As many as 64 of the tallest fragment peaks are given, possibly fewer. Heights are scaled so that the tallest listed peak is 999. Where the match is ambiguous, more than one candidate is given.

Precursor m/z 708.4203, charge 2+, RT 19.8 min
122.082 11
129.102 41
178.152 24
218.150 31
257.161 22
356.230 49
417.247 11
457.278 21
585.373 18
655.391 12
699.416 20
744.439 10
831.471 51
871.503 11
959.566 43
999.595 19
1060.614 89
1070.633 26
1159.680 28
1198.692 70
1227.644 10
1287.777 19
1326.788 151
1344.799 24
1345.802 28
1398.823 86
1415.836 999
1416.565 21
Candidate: AGKVTKSAQKAQKA
Confidence: 0.99
Modifications: none | Theoretical neutral mass: 1414.8256 Da | Mass error: +0.3 ppm | Explained intensity: 90% | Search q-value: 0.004 | Observed mass: 1414.826 Da
Identified fragments:
1415.836: precursor
1326.788: b13
1060.614: y10
1198.692: b12
831.471: y8
356.230: b4
959.566: y9
218.150: y2
1345.802: y13 isotope
1159.680: y11
1070.633: b11
1344.799: y13
257.161: b3
457.278: b5
699.416: precursor-H2O++
999.595: b10
1287.777: y12
585.373: b6
655.391: b13-NH3++
871.503: b9
417.247: y4
744.439: y7

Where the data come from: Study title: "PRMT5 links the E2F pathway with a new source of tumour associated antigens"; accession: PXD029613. The sample was obtained from Homo sapiens. Experimental condition: strain: HCT116; material: colon cancer cells. The peptides were not produced by a protease digestion step. These spectra were measured on Orbitrap Fusion Lumos.